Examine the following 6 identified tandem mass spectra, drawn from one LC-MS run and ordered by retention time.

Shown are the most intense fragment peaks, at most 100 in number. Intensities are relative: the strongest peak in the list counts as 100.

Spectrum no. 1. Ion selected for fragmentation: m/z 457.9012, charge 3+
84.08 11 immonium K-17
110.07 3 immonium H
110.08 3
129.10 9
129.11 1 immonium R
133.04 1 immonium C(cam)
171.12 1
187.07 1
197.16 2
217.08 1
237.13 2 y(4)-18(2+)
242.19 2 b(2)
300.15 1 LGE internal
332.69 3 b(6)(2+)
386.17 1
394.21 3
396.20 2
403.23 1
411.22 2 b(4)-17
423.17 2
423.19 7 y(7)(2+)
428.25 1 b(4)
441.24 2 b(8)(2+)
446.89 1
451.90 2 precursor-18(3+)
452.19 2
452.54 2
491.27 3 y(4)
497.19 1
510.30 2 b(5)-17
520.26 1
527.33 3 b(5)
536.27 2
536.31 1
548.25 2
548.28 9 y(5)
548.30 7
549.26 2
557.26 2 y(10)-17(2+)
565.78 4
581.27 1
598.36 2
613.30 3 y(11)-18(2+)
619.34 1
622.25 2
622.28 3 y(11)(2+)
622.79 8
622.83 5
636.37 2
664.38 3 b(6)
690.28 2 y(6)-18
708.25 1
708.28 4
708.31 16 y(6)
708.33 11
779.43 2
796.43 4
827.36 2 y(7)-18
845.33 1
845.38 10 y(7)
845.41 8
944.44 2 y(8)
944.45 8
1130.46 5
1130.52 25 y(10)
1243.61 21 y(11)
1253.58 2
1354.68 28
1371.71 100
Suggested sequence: KLGEVHC[+57.0215]GTNTR (confidence 99%)
Calculated mass: 1370.6725 Da

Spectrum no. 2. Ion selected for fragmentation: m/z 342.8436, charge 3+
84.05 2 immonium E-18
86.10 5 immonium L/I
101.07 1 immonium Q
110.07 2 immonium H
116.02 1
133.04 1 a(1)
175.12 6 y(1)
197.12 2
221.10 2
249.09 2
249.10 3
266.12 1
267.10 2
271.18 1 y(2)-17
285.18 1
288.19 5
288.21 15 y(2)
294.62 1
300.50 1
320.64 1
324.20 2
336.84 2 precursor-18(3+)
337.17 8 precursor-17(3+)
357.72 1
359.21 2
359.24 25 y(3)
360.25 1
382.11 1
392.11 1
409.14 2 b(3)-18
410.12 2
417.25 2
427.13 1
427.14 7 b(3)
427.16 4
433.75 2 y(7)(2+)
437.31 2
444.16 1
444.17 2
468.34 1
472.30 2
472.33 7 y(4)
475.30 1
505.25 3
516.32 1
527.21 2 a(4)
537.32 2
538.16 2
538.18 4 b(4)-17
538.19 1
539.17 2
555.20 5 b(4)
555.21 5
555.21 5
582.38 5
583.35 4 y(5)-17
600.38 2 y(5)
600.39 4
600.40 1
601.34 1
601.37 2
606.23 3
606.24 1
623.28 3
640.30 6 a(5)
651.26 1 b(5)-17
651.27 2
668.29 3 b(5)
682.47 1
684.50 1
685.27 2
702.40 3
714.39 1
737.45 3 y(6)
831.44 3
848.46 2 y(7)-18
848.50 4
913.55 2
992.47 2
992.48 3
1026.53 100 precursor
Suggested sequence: C[+57.0215]EHQLALR (confidence 99%)
Calculated mass: 1025.5076 Da

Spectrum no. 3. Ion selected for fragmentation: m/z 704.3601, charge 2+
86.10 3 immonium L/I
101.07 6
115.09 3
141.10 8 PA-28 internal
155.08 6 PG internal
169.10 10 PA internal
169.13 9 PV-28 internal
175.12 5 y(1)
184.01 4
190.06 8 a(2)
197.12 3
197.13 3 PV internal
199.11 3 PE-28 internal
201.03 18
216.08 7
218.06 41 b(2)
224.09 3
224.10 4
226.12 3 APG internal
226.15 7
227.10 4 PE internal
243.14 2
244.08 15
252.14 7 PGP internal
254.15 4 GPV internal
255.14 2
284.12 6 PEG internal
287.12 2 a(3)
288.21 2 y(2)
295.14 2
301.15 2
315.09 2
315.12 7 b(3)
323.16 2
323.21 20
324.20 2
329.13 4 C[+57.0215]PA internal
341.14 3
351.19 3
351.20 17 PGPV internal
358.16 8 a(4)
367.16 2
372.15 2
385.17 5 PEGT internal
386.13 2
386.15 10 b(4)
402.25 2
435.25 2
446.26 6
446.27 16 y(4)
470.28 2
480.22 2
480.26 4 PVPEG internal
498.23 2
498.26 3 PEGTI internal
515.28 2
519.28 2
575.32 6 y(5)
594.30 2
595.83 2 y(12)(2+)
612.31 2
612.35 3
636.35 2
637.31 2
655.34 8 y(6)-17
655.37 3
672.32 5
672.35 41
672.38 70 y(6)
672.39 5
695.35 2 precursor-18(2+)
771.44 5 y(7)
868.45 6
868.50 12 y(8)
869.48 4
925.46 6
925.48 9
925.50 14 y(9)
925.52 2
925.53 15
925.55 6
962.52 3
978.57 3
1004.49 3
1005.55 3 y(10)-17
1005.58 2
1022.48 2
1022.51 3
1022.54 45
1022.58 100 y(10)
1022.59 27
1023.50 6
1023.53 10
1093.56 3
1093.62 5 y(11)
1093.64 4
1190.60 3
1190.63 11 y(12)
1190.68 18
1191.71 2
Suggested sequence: GC[+57.0215]PAPGPVPEGTIR (confidence 99%)
Calculated mass: 1406.6976 Da

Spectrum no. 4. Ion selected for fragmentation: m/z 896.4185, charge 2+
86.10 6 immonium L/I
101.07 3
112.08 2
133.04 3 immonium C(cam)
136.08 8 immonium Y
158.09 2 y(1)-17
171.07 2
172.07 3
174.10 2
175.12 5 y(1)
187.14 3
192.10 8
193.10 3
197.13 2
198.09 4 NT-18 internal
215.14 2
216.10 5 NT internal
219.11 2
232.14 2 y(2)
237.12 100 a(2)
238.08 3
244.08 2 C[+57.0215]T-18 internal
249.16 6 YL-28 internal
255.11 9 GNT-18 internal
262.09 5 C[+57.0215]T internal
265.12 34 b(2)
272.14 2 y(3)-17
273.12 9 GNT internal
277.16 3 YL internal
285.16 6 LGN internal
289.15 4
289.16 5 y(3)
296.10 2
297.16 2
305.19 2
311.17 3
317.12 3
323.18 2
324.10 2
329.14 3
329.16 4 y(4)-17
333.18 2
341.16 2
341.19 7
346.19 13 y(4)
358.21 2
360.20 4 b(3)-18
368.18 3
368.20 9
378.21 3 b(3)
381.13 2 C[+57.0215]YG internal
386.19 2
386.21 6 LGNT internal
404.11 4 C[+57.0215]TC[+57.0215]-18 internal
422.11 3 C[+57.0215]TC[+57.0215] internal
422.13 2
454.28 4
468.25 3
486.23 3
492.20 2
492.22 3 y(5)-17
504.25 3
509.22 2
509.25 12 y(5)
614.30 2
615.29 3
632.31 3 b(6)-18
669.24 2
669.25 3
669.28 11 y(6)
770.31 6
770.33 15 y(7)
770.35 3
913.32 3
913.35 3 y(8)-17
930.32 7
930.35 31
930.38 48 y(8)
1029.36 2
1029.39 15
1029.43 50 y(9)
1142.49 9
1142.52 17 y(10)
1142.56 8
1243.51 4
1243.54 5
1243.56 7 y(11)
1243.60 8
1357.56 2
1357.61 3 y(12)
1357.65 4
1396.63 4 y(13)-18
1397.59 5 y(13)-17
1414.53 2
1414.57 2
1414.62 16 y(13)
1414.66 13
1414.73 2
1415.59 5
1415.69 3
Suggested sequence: TYLGNTLVC[+57.0215]TC[+57.0215]YGGGR (confidence 99%)
Calculated mass: 1790.8080 Da

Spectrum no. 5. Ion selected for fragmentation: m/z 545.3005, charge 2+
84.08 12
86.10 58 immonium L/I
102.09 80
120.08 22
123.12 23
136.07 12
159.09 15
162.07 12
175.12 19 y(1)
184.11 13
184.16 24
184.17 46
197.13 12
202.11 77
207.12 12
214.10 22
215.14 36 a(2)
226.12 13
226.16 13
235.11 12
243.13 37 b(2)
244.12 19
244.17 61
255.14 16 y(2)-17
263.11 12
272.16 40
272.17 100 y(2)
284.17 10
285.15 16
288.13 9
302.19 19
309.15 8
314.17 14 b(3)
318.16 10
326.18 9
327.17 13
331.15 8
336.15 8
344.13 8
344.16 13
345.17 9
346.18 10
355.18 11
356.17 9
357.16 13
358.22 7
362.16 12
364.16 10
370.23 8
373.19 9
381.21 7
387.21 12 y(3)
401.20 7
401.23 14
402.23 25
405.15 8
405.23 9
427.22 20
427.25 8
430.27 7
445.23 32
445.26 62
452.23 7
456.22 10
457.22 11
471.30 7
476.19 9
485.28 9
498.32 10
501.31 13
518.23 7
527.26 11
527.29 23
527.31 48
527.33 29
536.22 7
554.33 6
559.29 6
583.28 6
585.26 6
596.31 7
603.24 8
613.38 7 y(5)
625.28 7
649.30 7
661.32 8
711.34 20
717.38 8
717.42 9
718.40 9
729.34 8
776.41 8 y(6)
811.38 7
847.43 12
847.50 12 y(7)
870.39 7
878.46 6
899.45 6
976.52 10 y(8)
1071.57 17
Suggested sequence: IEAYILDPR (confidence 99%)
Calculated mass: 1088.5866 Da

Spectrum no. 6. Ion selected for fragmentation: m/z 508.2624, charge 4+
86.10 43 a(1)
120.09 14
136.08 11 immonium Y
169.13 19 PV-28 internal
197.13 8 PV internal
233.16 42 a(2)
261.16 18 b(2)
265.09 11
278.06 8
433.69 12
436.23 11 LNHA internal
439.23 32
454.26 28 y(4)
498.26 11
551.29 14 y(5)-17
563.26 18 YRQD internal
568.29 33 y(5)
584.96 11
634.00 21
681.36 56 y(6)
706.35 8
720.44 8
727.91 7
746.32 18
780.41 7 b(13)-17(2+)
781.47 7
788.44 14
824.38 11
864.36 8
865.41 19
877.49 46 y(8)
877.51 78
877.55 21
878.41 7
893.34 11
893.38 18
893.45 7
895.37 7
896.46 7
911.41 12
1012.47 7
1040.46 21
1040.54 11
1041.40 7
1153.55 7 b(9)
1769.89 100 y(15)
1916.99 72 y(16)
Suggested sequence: IFYRQDNSEPVLNHAAR (confidence 90%)
Calculated mass: 2029.0130 Da

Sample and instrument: The material is from Xenopus laevis. Proteome analysis of blastocoel fluid from Xenopus laevis embryos to identify secreted proteins, using sensitive nanoLC-MS/MS with miniaturized spray columns. Digested with trypsin.